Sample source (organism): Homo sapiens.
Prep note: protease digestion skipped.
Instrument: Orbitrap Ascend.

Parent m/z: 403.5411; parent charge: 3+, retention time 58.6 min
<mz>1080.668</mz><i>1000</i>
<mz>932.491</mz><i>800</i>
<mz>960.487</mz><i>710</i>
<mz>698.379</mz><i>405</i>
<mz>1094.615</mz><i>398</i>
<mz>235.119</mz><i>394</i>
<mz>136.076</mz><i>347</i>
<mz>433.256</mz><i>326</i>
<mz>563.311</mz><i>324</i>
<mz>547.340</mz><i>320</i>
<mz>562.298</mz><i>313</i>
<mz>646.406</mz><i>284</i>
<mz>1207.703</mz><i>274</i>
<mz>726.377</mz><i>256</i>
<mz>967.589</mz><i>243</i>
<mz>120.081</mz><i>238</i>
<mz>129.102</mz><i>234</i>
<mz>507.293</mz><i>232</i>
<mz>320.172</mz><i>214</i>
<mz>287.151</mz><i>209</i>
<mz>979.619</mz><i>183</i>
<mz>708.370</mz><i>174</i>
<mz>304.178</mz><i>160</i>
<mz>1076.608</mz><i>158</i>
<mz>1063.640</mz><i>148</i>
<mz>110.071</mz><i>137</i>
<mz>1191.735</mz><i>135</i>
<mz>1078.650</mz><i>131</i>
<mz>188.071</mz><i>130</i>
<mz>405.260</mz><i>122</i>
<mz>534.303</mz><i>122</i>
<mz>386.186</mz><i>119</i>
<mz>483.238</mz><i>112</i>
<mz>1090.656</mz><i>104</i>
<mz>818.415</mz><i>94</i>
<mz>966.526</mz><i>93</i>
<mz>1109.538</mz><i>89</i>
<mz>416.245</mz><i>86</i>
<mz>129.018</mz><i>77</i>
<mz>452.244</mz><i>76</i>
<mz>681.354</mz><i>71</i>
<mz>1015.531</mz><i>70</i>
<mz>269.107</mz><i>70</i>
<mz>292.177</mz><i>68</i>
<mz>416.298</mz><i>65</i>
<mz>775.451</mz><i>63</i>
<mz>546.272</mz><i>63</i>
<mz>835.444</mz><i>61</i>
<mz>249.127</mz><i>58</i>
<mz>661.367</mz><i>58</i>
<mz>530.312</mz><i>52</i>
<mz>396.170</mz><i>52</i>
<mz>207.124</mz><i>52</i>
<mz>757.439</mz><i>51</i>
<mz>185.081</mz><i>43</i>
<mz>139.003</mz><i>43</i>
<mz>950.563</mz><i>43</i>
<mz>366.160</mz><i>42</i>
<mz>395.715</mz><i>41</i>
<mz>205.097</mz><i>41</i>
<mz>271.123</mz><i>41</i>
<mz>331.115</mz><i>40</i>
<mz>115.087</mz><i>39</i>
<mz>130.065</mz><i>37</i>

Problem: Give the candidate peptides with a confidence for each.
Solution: FRMKYPHMV
ID confidence: 0.99

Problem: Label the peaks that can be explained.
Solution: {"110.071": "immonium H", "120.081": "immonium F", "136.076": "immonium Y", "249.127": "y2", "287.151": "b2-NH3", "304.178": "b2", "366.160": "internal PHM", "386.186": "y3", "416.245": "internal RMK", "483.238": "y4", "546.272": "b8++", "563.311": "b4", "698.379": "a5", "708.370": "b5-H2O", "726.377": "b5", "932.491": "a7", "960.487": "b7"}
Looks chimeric with: RYLEVMRKL, charge 3, m/z 403.24; its peaks: b2 320.172, y3 416.298, b3 433.256, y4 547.340, b4 562.298, y5 646.406, b5 661.367, y6 775.451, b8 1076.608